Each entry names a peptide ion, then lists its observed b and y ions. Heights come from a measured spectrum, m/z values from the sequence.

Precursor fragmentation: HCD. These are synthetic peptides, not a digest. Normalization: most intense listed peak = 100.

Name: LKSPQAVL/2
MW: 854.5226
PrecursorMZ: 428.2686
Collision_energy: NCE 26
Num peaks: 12
132.102 100 y1
231.170 48 y2
242.186 24 b2
313.187 32 b6++
329.218 11 b3
362.721 13 b7++
527.319 7 y5
554.330 16 b5
614.351 25 y6
625.367 99 b6
724.435 65 b7
742.446 34 y7

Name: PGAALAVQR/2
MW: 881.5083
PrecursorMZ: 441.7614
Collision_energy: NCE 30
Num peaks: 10
155.081 74 b2
175.119 45 y1
226.119 80 b3
297.156 53 b4
402.246 11 y3
473.283 51 y4
586.367 65 y5
657.404 30 y6
728.441 30 y7
785.463 100 y8

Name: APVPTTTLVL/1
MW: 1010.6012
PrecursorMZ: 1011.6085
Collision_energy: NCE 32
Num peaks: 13
169.097 38 b2
231.170 5 y2
268.166 40 b3
344.254 3 y3
365.218 10 b4
466.266 27 b5
567.314 39 b6
668.361 30 b7
744.450 100 y7
781.445 76 b8
843.519 5 y8
880.514 52 b9
940.571 4 y9

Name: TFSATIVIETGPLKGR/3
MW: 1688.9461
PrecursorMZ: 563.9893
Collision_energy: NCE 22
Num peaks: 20
232.140 1 y2
249.123 17 b2
314.200 1 y6++
336.155 2 b3
364.724 1 y7++
407.193 1 b4
429.246 1 y8++
485.788 2 y9++
508.240 1 b5
535.322 5 y10++
591.864 4 y11++
621.324 1 b6
627.394 1 y6
642.388 9 y12++
677.906 8 y13++
721.422 100 y14++
728.441 1 y7
794.956 4 y15++
857.484 1 y8
970.568 1 y9

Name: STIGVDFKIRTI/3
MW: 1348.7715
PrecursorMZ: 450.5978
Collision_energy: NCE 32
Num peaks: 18
132.102 4 y1
189.087 25 b2
233.150 3 y2
315.719 7 y5++
359.193 1 b4
389.251 58 y3
389.253 58 y6++
446.766 27 y7++
496.300 13 y8++
502.335 57 y4
524.811 100 y9++
581.353 42 y10++
630.430 36 y5
631.877 3 y11++
777.498 31 y6
892.525 40 y7
991.594 4 y8
1048.615 16 y9

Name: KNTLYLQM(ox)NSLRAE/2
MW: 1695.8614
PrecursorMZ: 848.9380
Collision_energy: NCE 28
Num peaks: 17
148.060 16 y1
243.145 40 b2
375.199 27 y3
457.277 25 b4
575.315 17 y5
620.340 36 b5
689.358 22 y6
733.424 40 b6
739.893 36 b12++
775.411 34 b13++
836.393 21 y7
861.483 24 b7
964.452 67 y8
1077.536 75 y9
1240.599 100 y10
1353.683 19 y11
1454.731 22 y12